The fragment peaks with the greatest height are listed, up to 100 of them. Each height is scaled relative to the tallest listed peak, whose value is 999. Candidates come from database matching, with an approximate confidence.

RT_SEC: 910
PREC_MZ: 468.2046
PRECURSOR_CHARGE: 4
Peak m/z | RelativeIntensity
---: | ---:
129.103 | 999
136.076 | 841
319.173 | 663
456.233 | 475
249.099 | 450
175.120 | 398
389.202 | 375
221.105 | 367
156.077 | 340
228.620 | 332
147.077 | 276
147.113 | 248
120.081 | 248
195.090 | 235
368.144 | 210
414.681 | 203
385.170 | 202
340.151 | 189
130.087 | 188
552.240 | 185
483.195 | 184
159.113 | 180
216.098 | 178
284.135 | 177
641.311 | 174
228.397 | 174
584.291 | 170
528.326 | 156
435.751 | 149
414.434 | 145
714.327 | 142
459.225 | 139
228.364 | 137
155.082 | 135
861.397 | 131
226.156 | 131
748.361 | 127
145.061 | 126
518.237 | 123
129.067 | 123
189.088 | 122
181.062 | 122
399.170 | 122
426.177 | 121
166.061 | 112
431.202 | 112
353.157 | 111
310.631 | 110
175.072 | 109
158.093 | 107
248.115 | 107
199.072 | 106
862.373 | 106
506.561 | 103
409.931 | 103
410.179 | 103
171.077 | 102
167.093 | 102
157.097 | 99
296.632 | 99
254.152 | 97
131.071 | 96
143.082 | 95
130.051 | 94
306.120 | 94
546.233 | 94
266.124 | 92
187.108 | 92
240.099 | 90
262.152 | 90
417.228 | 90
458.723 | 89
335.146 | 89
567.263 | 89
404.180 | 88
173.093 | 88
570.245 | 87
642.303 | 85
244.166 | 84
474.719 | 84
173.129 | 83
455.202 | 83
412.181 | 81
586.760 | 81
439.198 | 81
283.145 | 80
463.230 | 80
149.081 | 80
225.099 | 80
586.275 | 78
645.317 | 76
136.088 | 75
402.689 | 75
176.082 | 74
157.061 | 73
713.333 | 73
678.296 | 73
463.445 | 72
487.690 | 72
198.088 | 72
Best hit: SQHGSGSGHSSGYGQHGSR
Reliability: secure
Close rivals: none close
Mass error: -0.3 ppm
Explained intensity: 33%
Cleavages seen: 14 of 18
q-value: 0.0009
Protein match: Hornerin (HRNR, Q86YZ3)
Protein's organism: Homo sapiens
Fragment ions: 136.076 is imm. Y; 319.173 is y3; 456.233 is y4; 175.120 is y1; 228.620 is y4^2+; 552.240 is y17^3+; 216.098 is b2; 284.135 is y5-17^2+; 641.311 is y6; 584.291 is y5; 414.434 is y17^4+; 861.397 is y8; 518.237 is y10^2+; 431.202 is y8^2+; 353.157 is b3; 158.093 is y1-17; 199.072 is b2-17; 506.561 is y16^3+; 410.179 is b4; 262.152 is y2; 335.146 is b3-18; 567.263 is y5-17; 474.719 is y9^2+; 586.760 is y11^2+; 402.689 is y7^2+; 678.296 is y14-18^2+; 198.088 is b2-18

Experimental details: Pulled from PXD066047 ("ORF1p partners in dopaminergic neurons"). The study's record names Homo sapiens and Mus musculus. Sample details: material: differentiated dopaminergic neurons. Digestion protease: trypsin. Spectra from Orbitrap Exploris 480, fragmentation method HCD.